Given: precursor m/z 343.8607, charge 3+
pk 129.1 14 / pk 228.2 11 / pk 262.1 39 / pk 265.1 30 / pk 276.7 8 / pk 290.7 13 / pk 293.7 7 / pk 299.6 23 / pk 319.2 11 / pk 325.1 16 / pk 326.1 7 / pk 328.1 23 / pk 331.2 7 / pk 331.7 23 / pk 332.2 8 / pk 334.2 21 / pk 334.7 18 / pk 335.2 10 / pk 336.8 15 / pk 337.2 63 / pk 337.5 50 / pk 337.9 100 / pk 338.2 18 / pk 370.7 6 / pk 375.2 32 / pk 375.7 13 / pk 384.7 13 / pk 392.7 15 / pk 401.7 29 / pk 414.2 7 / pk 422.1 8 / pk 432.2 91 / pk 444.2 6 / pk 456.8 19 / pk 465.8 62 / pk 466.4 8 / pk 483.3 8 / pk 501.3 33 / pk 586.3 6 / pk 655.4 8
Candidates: {"VKTDGPGLSR": "almost certain, 99%"}
Calculated mass: 1028.5615 Da; Share of listed intensity explained: 66%; Bonds covered: 7 of 9; Precursor neutral mass: 1028.560 Da
Peak annotations: b2 (228.2), y2 (262.1), y5++ (265.1), b6-H2O++ (290.7), y6++ (293.7), b6++ (299.6), b7-H2O++ (319.2), b7++ (328.1), prec-H2O+++ (337.9), y3 (375.2), b8-H2O++ (375.7), b8++ (384.7), y8-H2O++ (392.7), y8++ (401.7), y4-H2O (414.2), y4 (432.2), b4 (444.2), y9-H2O++ (456.8), y9++ (465.8), b5-H2O (483.3), b5 (501.3), y6 (586.3), b7 (655.4)

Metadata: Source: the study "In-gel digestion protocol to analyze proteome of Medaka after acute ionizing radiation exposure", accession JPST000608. Digested with trypsin. The fragment scans are low resolution (about ±0.5 m/z).